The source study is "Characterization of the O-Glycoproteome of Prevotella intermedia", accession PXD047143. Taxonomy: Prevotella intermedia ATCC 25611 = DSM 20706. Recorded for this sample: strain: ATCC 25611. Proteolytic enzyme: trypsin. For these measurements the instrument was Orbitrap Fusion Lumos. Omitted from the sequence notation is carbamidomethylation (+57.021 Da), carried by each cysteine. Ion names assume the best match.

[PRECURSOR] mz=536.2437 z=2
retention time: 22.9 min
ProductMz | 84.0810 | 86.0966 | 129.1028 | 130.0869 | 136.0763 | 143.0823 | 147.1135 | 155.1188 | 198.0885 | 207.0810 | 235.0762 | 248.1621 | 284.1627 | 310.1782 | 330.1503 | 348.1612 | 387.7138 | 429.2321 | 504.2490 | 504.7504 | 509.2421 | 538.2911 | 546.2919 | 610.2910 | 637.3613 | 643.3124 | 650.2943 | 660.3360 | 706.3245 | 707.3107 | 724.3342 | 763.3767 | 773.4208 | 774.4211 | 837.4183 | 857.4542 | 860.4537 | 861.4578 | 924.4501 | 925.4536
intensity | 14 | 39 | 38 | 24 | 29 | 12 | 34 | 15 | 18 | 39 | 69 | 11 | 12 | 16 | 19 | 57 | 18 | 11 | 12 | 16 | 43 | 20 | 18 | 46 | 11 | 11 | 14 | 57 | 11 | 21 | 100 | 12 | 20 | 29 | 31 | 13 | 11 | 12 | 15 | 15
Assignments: 84.0810 is Imm-K-NH3 | 86.0966 is Imm-L/I | 129.1028 is y_1-H2O | 130.0869 is y_1-NH3 | 147.1135 is y_1 | 207.0810 is a_2 | 235.0762 is b_2 | 248.1621 is y_2 | 284.1627 is b_3-CH4SO | 330.1503 is b_3-H2O | 348.1612 is b_3 | 504.2490 is precursor-CH4SO^2 | 509.2421 is y_5 | 546.2919 is y_6-CH4SO | 610.2910 is y_6 | 660.3360 is y_7-CH4SO | 706.3245 is y_7-H2O | 707.3107 is y_7-NH3 | 724.3342 is y_7 | 773.4208 is y_8-CH4SO | 837.4183 is y_8 | 860.4537 is y_9-CH4SO | 924.4501 is y_9 | 925.4536 is y_9 13C
Putative IDs:
1. M(ox)SINTGGM(ox)TK | 0.99
Elemental formula: C41H74N12O17S2
Precursor mass error: -0.7 ppm
Matched intensity: 75%
Bonds covered: 7 of 9
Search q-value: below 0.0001
Stretches of unproven order: G6-M8